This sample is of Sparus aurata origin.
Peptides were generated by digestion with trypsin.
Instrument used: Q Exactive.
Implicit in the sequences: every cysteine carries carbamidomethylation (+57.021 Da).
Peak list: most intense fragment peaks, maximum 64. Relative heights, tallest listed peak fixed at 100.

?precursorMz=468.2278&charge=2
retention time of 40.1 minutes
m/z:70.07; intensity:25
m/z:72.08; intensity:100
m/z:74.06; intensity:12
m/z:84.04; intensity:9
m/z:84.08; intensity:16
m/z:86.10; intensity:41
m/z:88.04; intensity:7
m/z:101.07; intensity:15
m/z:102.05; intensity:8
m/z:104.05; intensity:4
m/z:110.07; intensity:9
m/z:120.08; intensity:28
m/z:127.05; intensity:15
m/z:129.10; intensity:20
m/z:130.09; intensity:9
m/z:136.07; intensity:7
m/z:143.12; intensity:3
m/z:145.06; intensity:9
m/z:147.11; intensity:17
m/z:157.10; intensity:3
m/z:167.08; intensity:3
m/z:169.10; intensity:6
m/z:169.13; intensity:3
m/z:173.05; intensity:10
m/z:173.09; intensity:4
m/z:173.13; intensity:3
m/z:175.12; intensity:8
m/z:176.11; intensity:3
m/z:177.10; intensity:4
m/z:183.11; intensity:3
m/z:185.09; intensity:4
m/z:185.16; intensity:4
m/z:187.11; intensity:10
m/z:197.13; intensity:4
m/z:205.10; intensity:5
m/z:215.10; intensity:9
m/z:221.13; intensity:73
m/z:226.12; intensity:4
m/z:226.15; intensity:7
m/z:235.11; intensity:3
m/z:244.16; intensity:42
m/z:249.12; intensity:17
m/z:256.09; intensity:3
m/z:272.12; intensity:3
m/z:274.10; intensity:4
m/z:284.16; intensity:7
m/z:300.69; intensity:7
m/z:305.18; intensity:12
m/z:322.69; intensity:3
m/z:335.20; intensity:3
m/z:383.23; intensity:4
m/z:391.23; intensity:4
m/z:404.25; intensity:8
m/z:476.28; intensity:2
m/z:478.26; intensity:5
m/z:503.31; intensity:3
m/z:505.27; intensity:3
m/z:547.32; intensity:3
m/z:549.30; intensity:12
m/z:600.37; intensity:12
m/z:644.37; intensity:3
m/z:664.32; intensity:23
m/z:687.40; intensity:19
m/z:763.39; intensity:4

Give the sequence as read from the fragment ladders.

Precursor record: m/z 468.2278 | charge 2+ | neutral mass 934.441 Da.

y ladder, starting at 19.018 for water plus a proton, read from the C-terminus:
y1 147.11: +128.09 = K
y2 244.16: +97.05 = P
y3 391.23: +147.07 = F
y4 478.26: +87.03 = S
y5 549.30: +71.04 = A
y6 664.32: +115.02 = D
y7 763.39: +99.07 = V
Intact peptide (MH+) less the final y ion: 172.06 = a gap (could be D + G, in either order)

Here is the b series, read from the N-terminus and starting from a proton (1.007):
b2 173.05: +172.04 = a gap (could be D + G, in either order)
b3 272.12: +99.07 = V

So far the sequence reads (172.04 Da)VDASFPK, with masses in place of the unread parts.

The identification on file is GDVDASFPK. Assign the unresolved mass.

The gap of 172.04 is GD, calculated 172.048.
Calculated mass 934.440 Da; observed 934.441 Da.

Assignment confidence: very strong, 99%
Interpreted peaks: 70.07 immonium P | 72.08 immonium V | 84.08 immonium K-NH3 | 88.04 immonium D | 120.08 immonium F | 129.10 y1-H2O | 130.09 y1-NH3 | 145.06 a2 | 147.11 y1 | 173.05 b2 | 226.15 y2-H2O | 244.16 y2 | 256.09 int(DAS-H2O) | 272.12 b3 | 274.10 int(DAS) | 391.23 y3 | 478.26 y4 | 549.30 y5 | 664.32 y6 | 763.39 y7